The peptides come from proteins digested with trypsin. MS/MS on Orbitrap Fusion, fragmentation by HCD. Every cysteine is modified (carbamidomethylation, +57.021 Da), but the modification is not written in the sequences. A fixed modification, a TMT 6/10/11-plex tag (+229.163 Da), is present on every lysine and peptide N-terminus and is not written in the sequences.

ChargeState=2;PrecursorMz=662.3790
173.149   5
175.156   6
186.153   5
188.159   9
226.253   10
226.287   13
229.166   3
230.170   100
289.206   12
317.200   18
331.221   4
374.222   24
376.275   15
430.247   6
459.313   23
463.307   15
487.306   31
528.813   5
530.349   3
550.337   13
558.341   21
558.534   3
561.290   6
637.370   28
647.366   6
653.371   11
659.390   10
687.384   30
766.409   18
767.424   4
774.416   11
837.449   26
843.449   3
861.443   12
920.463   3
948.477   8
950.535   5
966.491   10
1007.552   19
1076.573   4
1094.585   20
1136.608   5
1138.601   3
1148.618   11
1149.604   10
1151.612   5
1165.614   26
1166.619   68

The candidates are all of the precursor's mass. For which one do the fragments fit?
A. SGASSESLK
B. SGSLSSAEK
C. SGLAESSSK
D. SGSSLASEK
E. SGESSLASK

It's C: SGLAESSSK. Totals of matched b and y ions: 6 for A, 6 for B, 16 for C, 6 for D and 8 for E.

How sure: 99%
Annotated peaks: 230.170 tag ion, 289.206 a1, 317.200 b1, 374.222 b2, 376.275 y1, 459.313 a3, 463.307 y2, 487.306 b3, 530.349 a4, 550.337 y3, 558.341 b4, 637.370 y4, 653.371 precursor-H2O²⁺, 659.390 a5, 687.384 b5, 766.409 y5, 774.416 b6, 837.449 y6, 861.443 b7, 948.477 b8, 950.535 y7, 1007.552 y8